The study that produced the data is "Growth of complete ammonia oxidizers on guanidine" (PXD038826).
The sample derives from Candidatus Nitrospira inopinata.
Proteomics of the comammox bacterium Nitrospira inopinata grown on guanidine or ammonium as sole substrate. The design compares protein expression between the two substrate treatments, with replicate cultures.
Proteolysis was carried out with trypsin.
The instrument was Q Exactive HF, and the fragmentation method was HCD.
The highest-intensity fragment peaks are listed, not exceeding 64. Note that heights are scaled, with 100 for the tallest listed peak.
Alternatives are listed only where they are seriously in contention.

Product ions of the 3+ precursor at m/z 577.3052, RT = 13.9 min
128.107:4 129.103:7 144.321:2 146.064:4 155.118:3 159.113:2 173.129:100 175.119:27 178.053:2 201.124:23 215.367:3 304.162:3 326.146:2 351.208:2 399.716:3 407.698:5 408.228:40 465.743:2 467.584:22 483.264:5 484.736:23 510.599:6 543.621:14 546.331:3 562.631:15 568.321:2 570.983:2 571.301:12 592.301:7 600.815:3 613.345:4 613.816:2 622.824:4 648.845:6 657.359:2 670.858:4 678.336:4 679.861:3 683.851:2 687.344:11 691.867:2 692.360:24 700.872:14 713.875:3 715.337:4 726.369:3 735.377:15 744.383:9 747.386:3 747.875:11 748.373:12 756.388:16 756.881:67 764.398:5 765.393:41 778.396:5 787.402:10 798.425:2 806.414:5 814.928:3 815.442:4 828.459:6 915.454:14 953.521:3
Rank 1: TVESLNRDNAGLRER
Estimated confidence: confident
Mods: none
Molecular formula: C69H120N26O26
Theoretical neutral mass: 1728.8867 Da
Mass error: +4.1 ppm
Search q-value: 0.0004
Protein's organism: Candidatus Nitrospira
Neutral mass: 1728.894 Da
Stretches of unproven order: N6-R7, A10-R13
Labelled peaks: a2 (173.129) | y13-NH3 2+ (756.881) | y13 2+ (765.393) | y7 2+ (408.228) | y1 (175.119) | y12-NH3 2+ (692.360) | b2 (201.124) | y12 3+ (467.584) | y13-H2O 2+ (756.388) | b8 (915.454) | y14 3+ (543.621) | y12 2+ (700.872) | parent-H2O 3+ (571.301) | y10-NH3 2+ (592.301) | y11-NH3 2+ (648.845) | y13 3+ (510.599) | b14 2+ (778.396) | y14-NH3 2+ (806.414) | y7 (815.442) | y5-NH3 (613.345) | y14 2+ (814.928) | y10 2+ (600.815) | b13 2+ (713.875) | y7-NH3 2+ (399.716) | y2 (304.162) | y6 2+ (351.208) | y8 2+ (465.743) | y12-H2O 2+ (691.867) | y11 2+ (657.359) | y7-NH3 (798.425)